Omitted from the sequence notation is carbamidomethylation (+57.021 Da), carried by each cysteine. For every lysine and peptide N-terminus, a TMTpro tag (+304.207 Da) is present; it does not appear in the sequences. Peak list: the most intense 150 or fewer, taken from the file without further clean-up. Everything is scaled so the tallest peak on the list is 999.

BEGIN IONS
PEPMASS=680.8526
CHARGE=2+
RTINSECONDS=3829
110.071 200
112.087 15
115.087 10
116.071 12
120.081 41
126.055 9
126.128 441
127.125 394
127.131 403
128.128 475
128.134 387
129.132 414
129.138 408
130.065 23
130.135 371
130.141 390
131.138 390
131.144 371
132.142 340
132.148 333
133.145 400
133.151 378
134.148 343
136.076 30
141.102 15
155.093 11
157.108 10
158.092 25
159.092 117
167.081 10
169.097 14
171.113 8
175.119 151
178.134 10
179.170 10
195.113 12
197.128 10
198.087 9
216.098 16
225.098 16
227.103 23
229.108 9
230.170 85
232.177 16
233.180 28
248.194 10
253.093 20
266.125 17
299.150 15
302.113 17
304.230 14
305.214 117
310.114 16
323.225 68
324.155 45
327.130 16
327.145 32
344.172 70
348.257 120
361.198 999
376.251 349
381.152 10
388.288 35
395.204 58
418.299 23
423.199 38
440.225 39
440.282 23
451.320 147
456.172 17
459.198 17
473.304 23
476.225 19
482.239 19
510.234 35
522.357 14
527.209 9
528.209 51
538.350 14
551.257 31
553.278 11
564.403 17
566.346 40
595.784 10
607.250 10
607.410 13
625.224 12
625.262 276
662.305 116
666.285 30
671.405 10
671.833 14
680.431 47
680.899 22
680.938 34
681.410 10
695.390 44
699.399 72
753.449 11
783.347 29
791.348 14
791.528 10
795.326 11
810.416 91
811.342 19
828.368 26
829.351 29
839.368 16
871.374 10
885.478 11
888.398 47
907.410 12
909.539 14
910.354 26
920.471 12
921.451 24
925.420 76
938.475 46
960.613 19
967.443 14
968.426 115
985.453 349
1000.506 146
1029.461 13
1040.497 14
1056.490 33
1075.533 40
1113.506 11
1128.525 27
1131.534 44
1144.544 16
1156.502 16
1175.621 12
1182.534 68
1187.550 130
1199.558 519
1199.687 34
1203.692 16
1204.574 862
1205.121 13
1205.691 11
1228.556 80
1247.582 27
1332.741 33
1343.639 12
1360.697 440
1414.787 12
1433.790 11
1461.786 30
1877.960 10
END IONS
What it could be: {"APPEWDWR": 0.99}
Molecular formula: C58[13C]7H90N14[15N]2O16; Monoisotopic mass: 1359.6896 Da; Precursor error: +0.8 ppm; Explained intensity: 71%; Protein: Cathepsin F (Ctsf, Q499S6); Position in protein: 249-256; Protein's organism: Rattus norvegicus; Neutral mass: 1359.691 Da; Order not shown by the fragments: none
Annotation: 175.119 -> y1, 361.198 -> y2, 476.225 -> y3, 662.305 -> y4, 791.348 -> y5, 888.398 -> y6, 985.453 -> y7, 376.251 -> b1, 473.304 -> b2, 699.399 -> b4, 885.478 -> b5, 1000.506 -> b6, 157.108 -> y1-18, 158.092 -> y1-17, 344.172 -> y2-17, 459.198 -> y3-17, 871.374 -> y6-17, 967.443 -> y7-18, 968.426 -> y7-17, 348.257 -> a1, 671.405 -> a4, 1360.697 -> p, 324.155 -> internal PPE, 510.234 -> internal PPEW, 528.209 -> internal PEWD, 625.262 -> internal PPEWD, 811.342 -> internal PPEWDW, 112.087 -> imm. R-17, 159.092 -> imm. W, 305.214 -> intact tag, 126.128 -> tag reporter, 127.125 -> tag reporter, 127.131 -> tag reporter, 128.128 -> tag reporter, 128.134 -> tag reporter, 129.132 -> tag reporter, 129.138 -> tag reporter, 130.135 -> tag reporter, 130.141 -> tag reporter, 131.138 -> tag reporter, 131.144 -> tag reporter, 132.142 -> tag reporter, 132.148 -> tag reporter, 133.145 -> tag reporter, 133.151 -> tag reporter, 134.148 -> tag reporter

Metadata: The sample material stems from Rattus norvegicus. Recorded for this sample: material: hippocampus; time: young adult (8 weeks old at start); tmt mix: ethanol gavage and water gavage rats; fraction: 23. Peptides were produced with trypsin as the protease. The spectra were recorded on Q Exactive HF.